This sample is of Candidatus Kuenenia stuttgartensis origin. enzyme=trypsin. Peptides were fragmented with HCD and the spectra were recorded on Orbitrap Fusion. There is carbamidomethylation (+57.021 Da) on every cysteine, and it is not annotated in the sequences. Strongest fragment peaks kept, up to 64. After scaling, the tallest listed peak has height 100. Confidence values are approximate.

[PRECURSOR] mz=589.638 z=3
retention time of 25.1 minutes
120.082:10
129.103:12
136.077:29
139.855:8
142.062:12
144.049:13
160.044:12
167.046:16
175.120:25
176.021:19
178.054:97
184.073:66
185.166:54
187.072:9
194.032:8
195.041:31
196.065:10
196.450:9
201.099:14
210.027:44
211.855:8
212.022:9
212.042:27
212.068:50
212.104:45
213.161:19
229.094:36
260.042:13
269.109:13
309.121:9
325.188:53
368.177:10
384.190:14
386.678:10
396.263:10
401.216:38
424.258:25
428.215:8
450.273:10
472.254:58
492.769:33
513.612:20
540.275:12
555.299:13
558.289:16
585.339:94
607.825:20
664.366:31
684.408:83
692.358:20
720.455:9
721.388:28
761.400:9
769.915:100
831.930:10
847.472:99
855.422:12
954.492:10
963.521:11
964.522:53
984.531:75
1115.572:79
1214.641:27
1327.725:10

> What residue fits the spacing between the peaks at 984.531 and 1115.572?
The residue matching the gap of 131.041 is methionine (M), residue mass 131.040.

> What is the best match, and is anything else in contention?
NNPNLVMHYVIAPER
Probability: 99%

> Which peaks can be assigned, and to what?
769.915  y13++
847.472  y7
585.339  y5
684.408  y6
1115.572  y9
984.531  y8
472.254  y4
185.166  LV-CO internal
325.188  PNL internal
212.068  b2-NH3
212.104  NP internal
401.216  y3
229.094  b2
492.769  y8++
664.366  y11++
136.077  imm Y
721.388  y12++
1214.641  y10
424.258  PNLV internal
175.120  y1
607.825  y10++
692.358  PNLVMH internal
513.612  y13+++
213.161  LV internal
558.289  y9++
384.190  y3-NH3
201.099  a2
555.299  PNLVM internal
269.109  MH internal
368.177  VMH internal
1327.725  y11
761.400  y13-NH3++
309.121  b3-NH3